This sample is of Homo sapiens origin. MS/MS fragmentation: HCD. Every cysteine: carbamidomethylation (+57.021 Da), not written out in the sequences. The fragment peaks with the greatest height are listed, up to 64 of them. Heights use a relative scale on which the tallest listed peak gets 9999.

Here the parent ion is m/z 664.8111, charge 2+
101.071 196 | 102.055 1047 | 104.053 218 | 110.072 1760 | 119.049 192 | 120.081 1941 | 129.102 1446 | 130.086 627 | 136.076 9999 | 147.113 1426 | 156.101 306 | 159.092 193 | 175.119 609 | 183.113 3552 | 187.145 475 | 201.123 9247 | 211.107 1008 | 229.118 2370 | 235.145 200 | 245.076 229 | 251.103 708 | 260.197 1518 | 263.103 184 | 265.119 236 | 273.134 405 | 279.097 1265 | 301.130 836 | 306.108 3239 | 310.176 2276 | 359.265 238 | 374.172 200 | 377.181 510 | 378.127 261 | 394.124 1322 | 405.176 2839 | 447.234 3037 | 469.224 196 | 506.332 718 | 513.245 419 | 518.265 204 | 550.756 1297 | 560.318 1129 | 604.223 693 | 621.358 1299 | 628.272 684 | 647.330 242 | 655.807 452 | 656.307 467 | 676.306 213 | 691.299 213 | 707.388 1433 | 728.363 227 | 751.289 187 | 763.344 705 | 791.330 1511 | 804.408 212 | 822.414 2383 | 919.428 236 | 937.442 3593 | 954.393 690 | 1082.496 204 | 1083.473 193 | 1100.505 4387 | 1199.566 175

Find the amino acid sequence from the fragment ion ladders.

The precursor m/z of 664.8111 at charge 2+ translates to a neutral mass of 1327.608 Da.

y series, C-terminal end first, starting from the mass of water plus a proton (19.018):
y1 147.113: +128.095 = K
y2 310.176: +163.063 = Y
y3 447.234: +137.058 = H
y4 560.318: +113.084 = L/I
y5 707.388: +147.070 = F
y6 822.414: +115.026 = D
y7 937.442: +115.028 = D
y8 1100.505: +163.063 = Y
y9 1199.566: +99.061 = V
Delta mass, final y ion to intact peptide (MH+): 129.05 = E

Result: EVYDDFLHYK, 1327.608 Da (calculated). These steps cannot tell L from I.

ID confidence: 99%
Identified fragments: 147.113: y1, 310.176: y2, 447.234: y3, 560.318: y4, 707.388: y5, 822.414: y6, 937.442: y7, 469.224: y7^2, 1100.505: y8, 550.756: y8^2, 1199.566: y9, 229.118: b2, 129.102: y1-H2O, 130.086: y1-NH3, 804.408: y6-H2O, 919.428: y7-H2O, 1082.496: y8-H2O, 1083.473: y8-NH3, 211.107: b2-H2O, 374.172: b3-H2O, 604.223: b5-H2O, 751.289: b6-H2O, 102.055: a1, 201.123: a2, 655.807: precursor-H2O^2, 251.103: YD-CO internal, 263.103: DF internal, 273.134: HY-CO internal, 279.097: YD internal, 301.130: HY internal, 378.127: DDF internal, 394.124: YDD internal, 513.245: DFLH internal, 110.072: immonium H, 120.081: immonium F, 136.076: immonium Y, 656.307: precursor-H2O^2 iso1